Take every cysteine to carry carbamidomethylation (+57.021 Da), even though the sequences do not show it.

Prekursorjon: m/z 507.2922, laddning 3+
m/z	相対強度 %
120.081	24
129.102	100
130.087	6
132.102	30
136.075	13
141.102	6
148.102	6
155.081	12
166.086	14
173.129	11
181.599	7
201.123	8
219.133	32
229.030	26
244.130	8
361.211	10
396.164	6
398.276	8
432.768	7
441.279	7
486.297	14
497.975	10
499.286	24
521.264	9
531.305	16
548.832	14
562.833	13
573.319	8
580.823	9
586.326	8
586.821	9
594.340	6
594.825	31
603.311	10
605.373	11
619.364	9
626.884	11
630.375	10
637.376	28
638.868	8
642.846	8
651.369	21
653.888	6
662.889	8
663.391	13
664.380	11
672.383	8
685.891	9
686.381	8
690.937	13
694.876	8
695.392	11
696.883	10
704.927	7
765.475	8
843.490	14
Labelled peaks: 132.102 (y1); 201.123 (y2-H2O); 219.133 (y2); 244.130 (b2); 580.823 (y10-NH3^2); 586.326 (b5); 594.825 (b10^2); 638.868 (y11^2); 642.846 (b11-NH3^2); 651.369 (b11^2); 686.381 (b12-NH3^2); 694.876 (b12^2)
Match: KDVSRM[+15.9949]RSVLISL
Est. probability: 0.80
Alternatives: KDVSRLRSVLM[+15.9949]SL (prob. 0.10)
The fragments do not clearly separate these candidates.

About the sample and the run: Material from Homo sapiens was analysed. Experimental condition: material: frontal cortex; clinical group: Alzheimer's disease. Digestion of the proteins employed Lys-N. The peptide ions were fragmented by HCD; the mass spectrometer was Orbitrap Eclipse.